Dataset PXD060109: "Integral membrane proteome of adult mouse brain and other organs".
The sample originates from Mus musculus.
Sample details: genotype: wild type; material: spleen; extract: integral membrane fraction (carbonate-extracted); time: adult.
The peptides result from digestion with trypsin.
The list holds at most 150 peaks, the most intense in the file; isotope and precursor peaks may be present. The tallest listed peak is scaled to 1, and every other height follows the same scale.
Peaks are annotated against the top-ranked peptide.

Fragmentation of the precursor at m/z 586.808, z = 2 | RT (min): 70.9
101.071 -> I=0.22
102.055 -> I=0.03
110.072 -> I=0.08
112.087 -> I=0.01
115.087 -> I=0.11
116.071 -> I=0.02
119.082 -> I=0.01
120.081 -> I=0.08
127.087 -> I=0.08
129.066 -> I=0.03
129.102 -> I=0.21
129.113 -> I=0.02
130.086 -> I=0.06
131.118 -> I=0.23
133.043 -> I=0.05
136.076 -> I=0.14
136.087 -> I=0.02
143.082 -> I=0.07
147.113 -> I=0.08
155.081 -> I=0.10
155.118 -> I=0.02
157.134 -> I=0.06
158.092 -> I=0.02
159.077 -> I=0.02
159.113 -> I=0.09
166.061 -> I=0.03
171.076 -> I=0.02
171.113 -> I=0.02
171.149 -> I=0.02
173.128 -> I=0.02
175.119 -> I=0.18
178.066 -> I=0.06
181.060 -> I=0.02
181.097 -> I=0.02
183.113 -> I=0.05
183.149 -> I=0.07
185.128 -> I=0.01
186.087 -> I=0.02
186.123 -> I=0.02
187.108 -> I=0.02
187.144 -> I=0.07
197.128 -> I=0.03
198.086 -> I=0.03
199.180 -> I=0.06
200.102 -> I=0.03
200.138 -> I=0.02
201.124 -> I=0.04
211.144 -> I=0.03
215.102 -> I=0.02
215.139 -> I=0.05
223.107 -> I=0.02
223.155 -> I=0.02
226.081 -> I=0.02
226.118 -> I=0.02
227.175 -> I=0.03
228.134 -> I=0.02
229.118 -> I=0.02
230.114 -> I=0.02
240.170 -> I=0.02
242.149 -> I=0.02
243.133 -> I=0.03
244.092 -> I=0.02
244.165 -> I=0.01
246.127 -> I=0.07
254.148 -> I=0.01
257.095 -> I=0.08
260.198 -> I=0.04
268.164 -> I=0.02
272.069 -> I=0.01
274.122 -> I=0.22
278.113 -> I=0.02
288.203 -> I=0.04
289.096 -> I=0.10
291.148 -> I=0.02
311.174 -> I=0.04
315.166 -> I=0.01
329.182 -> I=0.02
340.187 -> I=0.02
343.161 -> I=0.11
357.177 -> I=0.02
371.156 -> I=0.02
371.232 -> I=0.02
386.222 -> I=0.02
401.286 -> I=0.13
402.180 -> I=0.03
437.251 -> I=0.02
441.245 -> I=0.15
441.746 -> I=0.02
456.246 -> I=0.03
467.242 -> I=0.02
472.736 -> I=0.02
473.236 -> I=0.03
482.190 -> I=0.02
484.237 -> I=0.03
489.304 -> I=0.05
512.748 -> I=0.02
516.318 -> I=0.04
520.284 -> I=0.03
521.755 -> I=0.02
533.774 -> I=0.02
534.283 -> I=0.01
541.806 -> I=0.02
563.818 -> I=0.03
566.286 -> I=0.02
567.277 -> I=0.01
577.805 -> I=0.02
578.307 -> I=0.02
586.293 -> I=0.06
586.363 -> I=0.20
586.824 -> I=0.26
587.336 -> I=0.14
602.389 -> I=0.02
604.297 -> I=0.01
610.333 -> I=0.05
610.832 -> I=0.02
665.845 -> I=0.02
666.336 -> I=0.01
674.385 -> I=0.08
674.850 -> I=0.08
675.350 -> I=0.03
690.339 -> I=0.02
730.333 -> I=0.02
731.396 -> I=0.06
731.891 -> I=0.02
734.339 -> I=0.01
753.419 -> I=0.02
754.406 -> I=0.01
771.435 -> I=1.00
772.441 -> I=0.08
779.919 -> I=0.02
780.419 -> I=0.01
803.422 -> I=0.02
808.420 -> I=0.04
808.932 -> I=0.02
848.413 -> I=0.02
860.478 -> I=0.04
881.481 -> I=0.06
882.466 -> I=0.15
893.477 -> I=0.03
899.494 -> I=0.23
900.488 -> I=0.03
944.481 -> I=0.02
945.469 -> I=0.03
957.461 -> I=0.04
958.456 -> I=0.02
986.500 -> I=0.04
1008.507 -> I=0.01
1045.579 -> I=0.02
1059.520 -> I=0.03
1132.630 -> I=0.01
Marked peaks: 175.119 y1+, 288.203 y2+, 401.286 y3+, 516.318 y4+, 674.385 y6+, 771.435 y7+, 386.222 y7++, 899.494 y8+, 1059.520 y9+, 274.122 b2+, 402.180 b3+, 158.092 y1-NH3+, 329.182 y6-NH3++, 753.419 y7-H2O+, 754.406 y7-NH3+, 881.481 y8-H2O+, 882.466 y8-NH3+, 441.245 y8-H2O++, 521.755 y9-NH3++, 246.127 a2+, 577.805 p-H2O++, 371.156 int PSAD, 484.237 int PSADL, 101.071 immonium Q, 112.087 immonium R-NH3, 129.113 immonium R, 133.043 immonium C(cam), 441.746 y8-H2O++ iso1, 578.307 p-H2O++ iso1, 772.441 y7+ iso1
Call: LC(+57.02)QPSADLIR, 99%
Modified residues: carbamidomethylation on C2; Chemical formula: C49H85N15O16S; Monoisotopic mass: 1171.6019 Da; Intensity explained: 38%; Species: Mus musculus